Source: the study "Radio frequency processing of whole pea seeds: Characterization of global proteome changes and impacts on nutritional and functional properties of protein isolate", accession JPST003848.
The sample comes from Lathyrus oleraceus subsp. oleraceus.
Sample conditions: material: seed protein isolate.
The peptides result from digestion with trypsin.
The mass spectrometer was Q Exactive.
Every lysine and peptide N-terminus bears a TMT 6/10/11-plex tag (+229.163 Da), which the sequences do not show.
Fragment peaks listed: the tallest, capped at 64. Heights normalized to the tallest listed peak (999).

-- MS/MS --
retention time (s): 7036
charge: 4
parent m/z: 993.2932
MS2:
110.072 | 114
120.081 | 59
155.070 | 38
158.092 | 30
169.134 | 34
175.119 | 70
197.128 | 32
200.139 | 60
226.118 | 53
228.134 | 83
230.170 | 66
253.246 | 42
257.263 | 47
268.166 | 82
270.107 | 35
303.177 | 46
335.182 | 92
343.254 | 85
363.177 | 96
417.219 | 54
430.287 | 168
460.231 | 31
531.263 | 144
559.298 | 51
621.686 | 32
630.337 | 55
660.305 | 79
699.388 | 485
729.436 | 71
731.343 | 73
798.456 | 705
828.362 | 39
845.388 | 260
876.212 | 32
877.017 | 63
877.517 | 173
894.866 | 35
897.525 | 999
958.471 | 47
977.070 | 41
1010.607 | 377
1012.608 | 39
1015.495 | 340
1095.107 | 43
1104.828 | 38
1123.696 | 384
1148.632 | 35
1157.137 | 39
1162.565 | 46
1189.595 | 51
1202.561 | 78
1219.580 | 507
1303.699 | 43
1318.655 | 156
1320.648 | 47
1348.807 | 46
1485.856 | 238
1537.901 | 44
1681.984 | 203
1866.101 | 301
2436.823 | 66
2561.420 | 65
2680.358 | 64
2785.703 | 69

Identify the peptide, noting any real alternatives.
LSPGDVVIIPAGHPVAISASSNLNLVGFGINAENNQR (near certain, 99%)

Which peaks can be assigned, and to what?
imm(H) at 110.07 | imm(F) at 120.08 | y1-NH3 at 158.09 | PV-CO internal at 169.13 | y1 at 175.12 | PV internal at 197.13 | NL-CO internal at 200.14 | PAG internal at 226.12 | NL internal at 228.13 | tag ion at 230.17 | PVA internal at 268.17 | PGD internal at 270.11 | y2 at 303.18 | b1 at 343.25 | PAGH internal at 363.18 | y3 at 417.22 | b2 at 430.29 | PAGHP internal at 460.23 | y4 at 531.26 | PAGHPV internal at 559.30 | y5 at 660.31 | b5 at 699.39 | y6 at 731.34 | b6 at 798.46 | y7-NH3 at 828.36 | y7 at 845.39 | b16++ at 877.02 | b7 at 897.53 | y8 at 958.47 | b18++ at 977.07 | b8 at 1010.61 | y9 at 1015.50 | b9 at 1123.70 | y10 at 1162.57 | y11-NH3 at 1202.56 | y11 at 1219.58 | y12 at 1318.66 | b12 at 1348.81 | b13 at 1485.86 | b15 at 1681.98 | b17 at 1866.10

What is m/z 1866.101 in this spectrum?
The annotation at m/z 1866.101 is b17, which stands for the first 17 residues (LSPGDVVIIPAGHPVAI), charge 1+.

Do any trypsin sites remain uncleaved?
Missed cleavages: none.

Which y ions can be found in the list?
y1, y2, y3, y4, y5, y6, y7, y8, y9, y10, y11 and y12.